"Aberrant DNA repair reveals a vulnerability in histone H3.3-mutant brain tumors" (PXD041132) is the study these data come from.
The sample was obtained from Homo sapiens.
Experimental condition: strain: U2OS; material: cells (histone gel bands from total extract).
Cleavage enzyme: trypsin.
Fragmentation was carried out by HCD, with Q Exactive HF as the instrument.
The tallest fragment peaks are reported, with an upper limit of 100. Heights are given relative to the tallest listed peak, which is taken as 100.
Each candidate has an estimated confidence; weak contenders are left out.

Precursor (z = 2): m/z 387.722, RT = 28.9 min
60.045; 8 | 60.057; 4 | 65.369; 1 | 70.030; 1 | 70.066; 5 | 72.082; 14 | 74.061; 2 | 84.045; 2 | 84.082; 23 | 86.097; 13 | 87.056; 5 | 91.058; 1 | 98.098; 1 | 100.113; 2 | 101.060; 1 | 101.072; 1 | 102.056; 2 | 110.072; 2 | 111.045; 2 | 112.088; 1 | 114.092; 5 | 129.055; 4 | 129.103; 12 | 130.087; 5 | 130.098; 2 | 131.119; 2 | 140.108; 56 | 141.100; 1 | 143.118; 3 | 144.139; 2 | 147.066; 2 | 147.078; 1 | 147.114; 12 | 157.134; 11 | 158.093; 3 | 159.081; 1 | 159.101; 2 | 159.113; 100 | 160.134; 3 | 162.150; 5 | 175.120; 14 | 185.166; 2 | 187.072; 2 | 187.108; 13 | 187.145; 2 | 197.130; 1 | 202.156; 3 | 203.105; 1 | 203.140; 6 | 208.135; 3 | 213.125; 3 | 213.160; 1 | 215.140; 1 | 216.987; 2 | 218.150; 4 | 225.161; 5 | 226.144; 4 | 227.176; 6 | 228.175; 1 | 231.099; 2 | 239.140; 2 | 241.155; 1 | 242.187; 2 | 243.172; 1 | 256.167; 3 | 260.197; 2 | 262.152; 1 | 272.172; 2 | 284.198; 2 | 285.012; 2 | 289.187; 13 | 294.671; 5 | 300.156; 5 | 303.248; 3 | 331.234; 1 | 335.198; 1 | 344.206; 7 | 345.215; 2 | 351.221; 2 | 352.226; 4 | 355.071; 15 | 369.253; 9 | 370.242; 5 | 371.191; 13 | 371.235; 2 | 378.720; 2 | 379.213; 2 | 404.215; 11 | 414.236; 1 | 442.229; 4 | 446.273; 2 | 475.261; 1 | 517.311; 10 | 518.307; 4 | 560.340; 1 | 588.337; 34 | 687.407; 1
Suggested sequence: SVK(prop)DAAK
Assignment confidence: good
Calculated monoisotopic mass: 773.4283 Da; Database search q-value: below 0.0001; From protein: Charged multivesicular body protein 3 (CHMP3, Q9Y3E7); Residues whose order the peaks leave open: none
Ions assigned:
  159.113 a2
  588.337 y5
  84.082 imm K-NH3
  72.082 imm V
  187.108 b2
  371.191 internal K(prop)DA
  289.187 y3
  147.114 y1
  129.103 y1-H2O
  404.215 y4
  60.045 a1
  344.206 y6^2+
  294.671 y5^2+
  300.156 internal K(prop)D
  130.087 y1-NH3
  218.150 y2
  442.229 internal K(prop)DAA
  187.072 internal DA
  379.213 p-NH3^2+
  371.235 b3
  378.720 p-H2O^2+
  284.198 internal VK(prop)
  335.198 y6-H2O^2+
  687.407 y6